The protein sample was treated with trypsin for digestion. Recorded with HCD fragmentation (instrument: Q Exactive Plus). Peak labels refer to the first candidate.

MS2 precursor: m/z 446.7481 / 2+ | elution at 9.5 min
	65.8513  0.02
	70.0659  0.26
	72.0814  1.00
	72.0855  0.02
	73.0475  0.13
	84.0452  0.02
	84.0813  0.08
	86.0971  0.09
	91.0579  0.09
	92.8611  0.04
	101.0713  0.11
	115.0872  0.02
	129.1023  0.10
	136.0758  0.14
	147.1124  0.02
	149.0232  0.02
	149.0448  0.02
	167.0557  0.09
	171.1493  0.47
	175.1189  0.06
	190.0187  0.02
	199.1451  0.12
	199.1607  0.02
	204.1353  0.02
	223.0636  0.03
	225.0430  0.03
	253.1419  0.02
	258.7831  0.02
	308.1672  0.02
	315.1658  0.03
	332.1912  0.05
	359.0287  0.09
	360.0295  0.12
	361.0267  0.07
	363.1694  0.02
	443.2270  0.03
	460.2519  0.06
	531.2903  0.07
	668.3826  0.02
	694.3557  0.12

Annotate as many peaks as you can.
72.08 -> immonium V; 84.05 -> immonium Q-NH3; 84.08 -> immonium K-NH3; 101.07 -> immonium Q; 129.10 -> y1-H2O; 136.08 -> immonium Y; 147.11 -> y1; 171.15 -> a2; 199.15 -> b2; 204.14 -> y2; 315.17 -> y3-NH3; 332.19 -> y3; 363.17 -> internal YAQ; 443.23 -> y4-NH3; 460.25 -> y4; 531.29 -> y5; 694.36 -> y6

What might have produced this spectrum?
#1 VVYAQQGK (prob. 99%)

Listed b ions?
b2.